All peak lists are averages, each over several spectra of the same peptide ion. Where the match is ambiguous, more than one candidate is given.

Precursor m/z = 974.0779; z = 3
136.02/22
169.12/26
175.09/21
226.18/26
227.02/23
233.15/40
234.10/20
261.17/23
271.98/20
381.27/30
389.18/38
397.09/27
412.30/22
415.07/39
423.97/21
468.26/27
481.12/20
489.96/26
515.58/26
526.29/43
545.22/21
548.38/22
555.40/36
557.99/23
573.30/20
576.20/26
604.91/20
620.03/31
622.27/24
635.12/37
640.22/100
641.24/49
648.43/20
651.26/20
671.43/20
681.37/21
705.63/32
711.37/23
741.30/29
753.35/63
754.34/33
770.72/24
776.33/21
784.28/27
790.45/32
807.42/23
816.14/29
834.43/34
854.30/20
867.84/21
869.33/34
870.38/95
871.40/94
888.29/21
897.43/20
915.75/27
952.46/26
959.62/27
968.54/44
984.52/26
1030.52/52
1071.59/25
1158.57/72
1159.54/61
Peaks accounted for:
- y3, 381.27
- y4, 468.26
- y5, 555.40
- y7, 784.28
- y9, 984.52
- y10, 1071.59
- y11, 1158.57
- y8-NH3, 854.30
- b7-NH3, 869.33
- b13-H3PO4++, 711.37
- imm. Y, 136.02
- y11 isotope, 1159.54
Likeliest peptide: QSS(ph)M(ox)ENISTPYQGSGVSSLSNDSSFSK (low, 40%); alternatively QS(ph)SM(ox)ENISTPYQGSGVSSLSNDSSFSK (low, 40%)
The fragments leave the site open.

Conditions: Source species: Zea mays. Fragmentation was done with HCD. Expect fragment mass errors of up to 0.5 m/z.